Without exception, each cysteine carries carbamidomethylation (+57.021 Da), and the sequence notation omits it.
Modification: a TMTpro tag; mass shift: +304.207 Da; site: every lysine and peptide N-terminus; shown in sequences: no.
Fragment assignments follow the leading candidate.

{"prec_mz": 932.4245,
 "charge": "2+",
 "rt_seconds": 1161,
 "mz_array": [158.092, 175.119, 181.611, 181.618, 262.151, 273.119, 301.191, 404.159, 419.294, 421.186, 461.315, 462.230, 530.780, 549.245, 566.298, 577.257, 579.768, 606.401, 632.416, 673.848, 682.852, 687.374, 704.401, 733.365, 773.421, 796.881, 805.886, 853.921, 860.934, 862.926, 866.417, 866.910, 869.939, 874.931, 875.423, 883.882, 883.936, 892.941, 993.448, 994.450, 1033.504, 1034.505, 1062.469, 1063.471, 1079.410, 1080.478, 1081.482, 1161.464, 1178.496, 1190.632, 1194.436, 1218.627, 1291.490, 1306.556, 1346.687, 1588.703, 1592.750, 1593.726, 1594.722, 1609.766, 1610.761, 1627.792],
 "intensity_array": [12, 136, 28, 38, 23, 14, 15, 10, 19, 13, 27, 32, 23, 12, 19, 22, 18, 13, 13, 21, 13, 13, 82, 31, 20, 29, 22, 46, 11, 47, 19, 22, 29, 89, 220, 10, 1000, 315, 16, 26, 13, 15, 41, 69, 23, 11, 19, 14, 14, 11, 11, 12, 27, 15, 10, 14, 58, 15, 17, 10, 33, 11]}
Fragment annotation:
158.09	y1-NH3
175.12	y1
273.12	y2-NH3
404.16	y3-NH3
421.19	y3
461.32	b1
549.25	y4
687.37	b3-NH3
704.40	b3
733.37	y6
773.42	b4-H3PO4
993.45	y8
1033.50	b6-H3PO4
1034.51	b6-H3PO4 isotope
1062.47	y9-H3PO4
Candidate: RQDS[+79.9663]MEALQMDR
Confidence: good, 90%
Also possible: nothing close
Elemental formula: C65[13C]7H124N21[15N]2O28PS2
Matched intensity: 15%
Bonds covered: 7 of 11
Protein match: TRAF3-interacting protein 1 (TRAF3IP1, Q8TDR0)
Observed mass: 1862.834 Da
Residues the ladder does not order: Q2-D3, M5-E6, A7-L8, M10-D11

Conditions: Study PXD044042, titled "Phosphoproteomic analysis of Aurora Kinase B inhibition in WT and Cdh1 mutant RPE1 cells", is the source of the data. This one is from Homo sapiens. Sample details: strain: RPE1; material: cells; tmt mix: wild type and Cdh1 mutant, barasertib and untreated. The peptides result from digestion with trypsin. MS instrument: Orbitrap Eclipse | fragmentation: HCD.